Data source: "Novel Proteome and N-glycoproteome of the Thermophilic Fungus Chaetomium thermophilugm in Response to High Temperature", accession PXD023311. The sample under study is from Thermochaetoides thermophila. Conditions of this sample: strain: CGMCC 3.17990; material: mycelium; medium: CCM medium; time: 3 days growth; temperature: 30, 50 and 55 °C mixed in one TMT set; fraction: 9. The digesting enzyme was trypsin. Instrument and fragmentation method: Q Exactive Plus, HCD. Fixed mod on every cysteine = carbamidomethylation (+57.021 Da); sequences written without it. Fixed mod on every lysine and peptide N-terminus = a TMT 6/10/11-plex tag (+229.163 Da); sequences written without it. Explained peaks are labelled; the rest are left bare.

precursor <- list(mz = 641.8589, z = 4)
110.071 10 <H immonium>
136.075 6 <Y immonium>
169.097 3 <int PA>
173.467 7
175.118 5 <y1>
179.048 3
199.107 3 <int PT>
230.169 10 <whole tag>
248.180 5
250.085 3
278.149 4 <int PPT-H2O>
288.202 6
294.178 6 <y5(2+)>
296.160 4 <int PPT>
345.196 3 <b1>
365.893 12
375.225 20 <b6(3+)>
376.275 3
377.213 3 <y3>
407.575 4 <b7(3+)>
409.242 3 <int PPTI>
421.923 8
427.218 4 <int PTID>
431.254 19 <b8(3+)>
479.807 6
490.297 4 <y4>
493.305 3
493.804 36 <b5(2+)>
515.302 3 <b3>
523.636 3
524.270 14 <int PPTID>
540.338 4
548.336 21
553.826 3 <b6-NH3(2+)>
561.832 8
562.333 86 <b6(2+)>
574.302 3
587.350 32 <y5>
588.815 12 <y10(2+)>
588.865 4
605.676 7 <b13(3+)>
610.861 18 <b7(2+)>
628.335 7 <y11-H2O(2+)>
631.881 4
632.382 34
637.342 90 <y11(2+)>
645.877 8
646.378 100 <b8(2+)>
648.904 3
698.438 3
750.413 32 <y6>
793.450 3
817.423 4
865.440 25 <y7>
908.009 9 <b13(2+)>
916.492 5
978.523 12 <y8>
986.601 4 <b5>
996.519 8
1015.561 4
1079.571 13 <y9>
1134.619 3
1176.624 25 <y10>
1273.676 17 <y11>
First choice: DAVNKHPAPPTIDYPLTTR (confidence 0.99)
Modifications: only the fixed ones
Chemical formula: C110[13C]8H188N28[15N]2O33
Theoretical neutral mass: 2563.4164 Da
Mass error: -3.9 ppm
Matched intensity: 79%
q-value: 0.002
From protein: Uncharacterized protein (CTHT_0013550, G0S1G8)
Protein positions: 9-27
Organism: Chaetomium thermophilum
Measured neutral mass: 2563.406 Da
Cleavage: one end was not made by the enzyme
Stretches of unproven order: A2-V3, N4-K5